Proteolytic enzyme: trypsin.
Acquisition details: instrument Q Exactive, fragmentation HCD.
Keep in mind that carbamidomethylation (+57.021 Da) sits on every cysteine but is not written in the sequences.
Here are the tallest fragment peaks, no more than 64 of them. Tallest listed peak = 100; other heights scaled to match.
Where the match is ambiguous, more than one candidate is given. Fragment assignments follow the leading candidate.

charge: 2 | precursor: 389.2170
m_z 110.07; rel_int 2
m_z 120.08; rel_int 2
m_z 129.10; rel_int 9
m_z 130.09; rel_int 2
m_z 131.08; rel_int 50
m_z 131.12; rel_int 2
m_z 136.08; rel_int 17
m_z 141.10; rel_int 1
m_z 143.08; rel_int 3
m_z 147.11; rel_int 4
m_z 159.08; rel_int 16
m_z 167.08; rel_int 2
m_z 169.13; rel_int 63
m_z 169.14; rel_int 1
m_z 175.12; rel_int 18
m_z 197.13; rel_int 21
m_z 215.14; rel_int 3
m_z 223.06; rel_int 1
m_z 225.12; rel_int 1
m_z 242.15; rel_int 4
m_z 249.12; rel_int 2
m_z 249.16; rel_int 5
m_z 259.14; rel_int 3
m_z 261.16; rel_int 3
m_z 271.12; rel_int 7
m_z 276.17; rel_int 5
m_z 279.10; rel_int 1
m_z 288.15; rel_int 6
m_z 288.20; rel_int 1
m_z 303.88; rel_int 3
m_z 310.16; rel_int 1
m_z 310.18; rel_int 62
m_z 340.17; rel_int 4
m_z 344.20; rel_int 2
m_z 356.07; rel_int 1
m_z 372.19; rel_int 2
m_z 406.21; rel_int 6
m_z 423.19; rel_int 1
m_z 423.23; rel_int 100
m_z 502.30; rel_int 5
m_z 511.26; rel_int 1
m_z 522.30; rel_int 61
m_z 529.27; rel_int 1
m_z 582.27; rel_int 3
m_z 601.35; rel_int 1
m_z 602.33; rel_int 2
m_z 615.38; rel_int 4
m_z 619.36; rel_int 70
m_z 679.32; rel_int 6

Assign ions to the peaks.
120.08 = immonium F, 131.08 = a2, 159.08 = b2, 169.13 = internal-PV-CO, 175.12 = y1, 197.13 = internal-PV, 249.12 = internal-FT, 259.14 = y2-NH3, 276.17 = y2, 310.18 = y5++, 344.20 = internal-PVF, 406.21 = y3-NH3, 423.23 = y3, 522.30 = y4, 601.35 = y5-H2O, 602.33 = y5-NH3, 619.36 = y5

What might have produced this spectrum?
SAPVFTR
Confidence: confident
Close rivals: none in contention

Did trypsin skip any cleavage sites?
No site was missed.

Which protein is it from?
Malonate--CoA ligase ACSF3, mitochondrial (ACSF3, Q4G176), residues 43 to 49.

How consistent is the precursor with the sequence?
The m/z calculates to 389.2163, so the error is +1.7 ppm.

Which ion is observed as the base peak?
At m/z 423.23 the ion is y3, which denotes the last 3 residues (FTR), charge 1+.